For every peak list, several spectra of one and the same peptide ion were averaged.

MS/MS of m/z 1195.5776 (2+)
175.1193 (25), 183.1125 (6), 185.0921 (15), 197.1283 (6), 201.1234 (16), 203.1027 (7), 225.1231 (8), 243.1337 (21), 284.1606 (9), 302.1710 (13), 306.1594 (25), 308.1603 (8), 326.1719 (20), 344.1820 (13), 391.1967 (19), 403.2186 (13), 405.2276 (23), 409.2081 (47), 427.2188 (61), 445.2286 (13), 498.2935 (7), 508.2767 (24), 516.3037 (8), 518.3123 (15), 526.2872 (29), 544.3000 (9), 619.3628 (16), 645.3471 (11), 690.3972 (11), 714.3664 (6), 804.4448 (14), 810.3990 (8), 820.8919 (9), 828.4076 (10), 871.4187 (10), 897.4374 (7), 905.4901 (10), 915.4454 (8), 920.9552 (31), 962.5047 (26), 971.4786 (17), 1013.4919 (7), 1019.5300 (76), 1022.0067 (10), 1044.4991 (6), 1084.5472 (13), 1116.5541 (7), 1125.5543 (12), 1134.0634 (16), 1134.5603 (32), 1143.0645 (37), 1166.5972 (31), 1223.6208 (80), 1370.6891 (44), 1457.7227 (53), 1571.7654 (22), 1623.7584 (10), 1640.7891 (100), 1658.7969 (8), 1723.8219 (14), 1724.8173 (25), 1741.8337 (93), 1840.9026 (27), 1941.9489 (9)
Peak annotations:
y1	175.1193
y2	306.1594
y3	405.2276
y4	518.3123
y5	619.3628
y6	690.3972
y7	804.4448
y8	905.4901
y9	962.5047
y10	1019.5300
y11	1166.5972
y12	1223.6208
y13	1370.6891
y14	1457.7227
y15	1571.7654
y16	1658.7969
b2	243.1337
b3	344.1820
b4	445.2286
b5	544.3000
y16-H2O	1640.7891
y16-H2O²⁺	820.8919
b2-H2O	225.1231
b3-H2O	326.1719
b4-H2O	427.2188
b5-H2O	526.2872
a5	516.3037
int. TV-H2O	183.1125
int. TT-H2O	185.0921
int. TV	201.1234
int. TT	203.1027
int. TTV-H2O	284.1606
int. TTV	302.1710
First choice: ELTTVM[+57.0215]SNSFGFGGTNATLVMR (0.99)
Bonds covered: 20 of 21; From protein: 3-oxoacyl-[acyl-carrier-protein] synthase 1 (fabB, P0A953); Protein's organism: Escherichia coli; Order taken from the database: E1-L2

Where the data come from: The analysed material came from Escherichia coli. Frag. method: HCD.